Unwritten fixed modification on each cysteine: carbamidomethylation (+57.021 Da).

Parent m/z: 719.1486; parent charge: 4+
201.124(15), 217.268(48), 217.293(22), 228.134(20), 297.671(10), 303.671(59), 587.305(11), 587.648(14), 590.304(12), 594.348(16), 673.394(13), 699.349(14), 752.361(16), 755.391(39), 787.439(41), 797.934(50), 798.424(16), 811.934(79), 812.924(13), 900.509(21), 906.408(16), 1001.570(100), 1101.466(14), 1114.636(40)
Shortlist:
1) QRRGELGENLENLIHITINGVATGLR	90%
Mods: none | Precursor mass error: +0.8 ppm | Explained intensity: 52% | Order not fixed by the main ion series: Q1-L13, G20-R26
Assigned peaks: 1001.570 (y10), 811.934 (b14(2+)), 787.439 (y8), 1114.636 (y11), 755.391 (b13(2+)), 900.509 (y9), 228.134 (int(NL)), 673.394 (y7), 587.305 (b15(3+))

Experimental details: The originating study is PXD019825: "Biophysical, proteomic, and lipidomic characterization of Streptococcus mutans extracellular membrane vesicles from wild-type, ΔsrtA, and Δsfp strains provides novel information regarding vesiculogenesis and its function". Sample: Streptococcus mutans serotype C. Sample conditions: material: cytoplasmic membrane; medium: Terleckyj defined medium; genotype: wild type. The protease used was trypsin. Measured on Q Exactive HF.